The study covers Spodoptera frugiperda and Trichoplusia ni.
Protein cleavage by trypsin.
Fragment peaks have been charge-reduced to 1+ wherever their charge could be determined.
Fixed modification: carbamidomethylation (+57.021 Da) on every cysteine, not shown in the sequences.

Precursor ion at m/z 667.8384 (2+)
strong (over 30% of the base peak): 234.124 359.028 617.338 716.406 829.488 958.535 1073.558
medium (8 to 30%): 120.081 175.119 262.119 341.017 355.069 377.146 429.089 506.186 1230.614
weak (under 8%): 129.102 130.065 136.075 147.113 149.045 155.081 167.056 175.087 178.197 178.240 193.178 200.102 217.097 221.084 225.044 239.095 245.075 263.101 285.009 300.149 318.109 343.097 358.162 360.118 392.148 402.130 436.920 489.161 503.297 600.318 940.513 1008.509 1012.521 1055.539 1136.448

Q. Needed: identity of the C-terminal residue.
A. That is arginine (R).

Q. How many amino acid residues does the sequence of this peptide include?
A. Residues: 11.

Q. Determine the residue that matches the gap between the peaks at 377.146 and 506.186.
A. The gap amounts to 129.040; the matching residue is glutamate (E) at residue mass 129.043.

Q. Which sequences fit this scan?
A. NFDEIVNTNLR 99%

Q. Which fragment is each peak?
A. 1073.56 = y9, 716.41 = y6, 234.12 = a2, 958.54 = y8, 617.34 = y5, 829.49 = y7, 262.12 = b2, 120.08 = immonium F, 506.19 = b4, 377.15 = b3, 175.12 = y1, 1055.54 = y9-H2O, 503.30 = y4, 245.08 = int DE, 489.16 = b4-NH3, 392.15 = int FDE, 360.12 = b3-NH3, 940.51 = y8-H2O, 358.16 = int DEI, 263.10 = int FD

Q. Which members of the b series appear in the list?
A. b2, b3 and b4.

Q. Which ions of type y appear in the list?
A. y1, y4, y5, y6, y7, y8 and y9.